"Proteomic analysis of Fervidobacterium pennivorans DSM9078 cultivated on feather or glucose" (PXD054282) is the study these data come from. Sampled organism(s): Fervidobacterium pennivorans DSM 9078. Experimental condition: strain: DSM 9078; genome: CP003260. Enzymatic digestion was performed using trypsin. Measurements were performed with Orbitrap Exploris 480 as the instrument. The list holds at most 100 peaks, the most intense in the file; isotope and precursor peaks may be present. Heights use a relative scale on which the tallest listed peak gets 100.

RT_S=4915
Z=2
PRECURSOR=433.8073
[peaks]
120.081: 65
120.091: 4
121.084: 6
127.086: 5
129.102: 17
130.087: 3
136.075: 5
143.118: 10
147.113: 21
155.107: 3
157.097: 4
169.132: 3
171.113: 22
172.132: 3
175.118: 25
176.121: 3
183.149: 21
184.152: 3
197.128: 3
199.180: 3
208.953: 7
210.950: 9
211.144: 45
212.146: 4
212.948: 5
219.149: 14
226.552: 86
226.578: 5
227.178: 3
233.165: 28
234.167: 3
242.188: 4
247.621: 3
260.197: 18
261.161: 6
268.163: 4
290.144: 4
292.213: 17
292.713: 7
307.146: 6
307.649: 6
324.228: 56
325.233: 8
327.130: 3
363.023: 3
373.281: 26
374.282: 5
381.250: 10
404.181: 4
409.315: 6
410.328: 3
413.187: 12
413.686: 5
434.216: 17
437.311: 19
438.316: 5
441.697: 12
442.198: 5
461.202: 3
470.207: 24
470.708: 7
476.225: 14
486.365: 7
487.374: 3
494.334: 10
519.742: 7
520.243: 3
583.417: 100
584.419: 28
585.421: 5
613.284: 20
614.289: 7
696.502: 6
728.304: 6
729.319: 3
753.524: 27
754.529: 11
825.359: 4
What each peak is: 583.417: y5; 324.228: IPI internal; 584.419: y5 M+1; 753.524: y7; 373.281: y3; 171.113: b2; 147.113: y1; 437.311: IPIL internal; 260.197: y2; 129.102: y1-18; 292.213: y5^2; 754.529: y7 M+1; 143.118: a2; 494.334: b5; 381.250: b4; 325.233: IPI internal M+1; 486.365: y4; 292.713: y5^2 M+1; 696.502: y6; 438.316: IPIL internal M+1; 585.421: y5 M+2; 374.282: y3 M+1; 242.188: y2-18; 268.163: GIP internal; 130.087: y1-17
Candidate peptides:
1. LGIPILLK - 0.99
Molecular formula: C43H79N9O9 | Monoisotopic mass: 865.6001 Da | Share of listed intensity explained: 44% | From protein: Thioredoxin reductase (Ferpe_0870, H9UBU1) | Residues: 203-210 | Measured neutral mass: 865.600 Da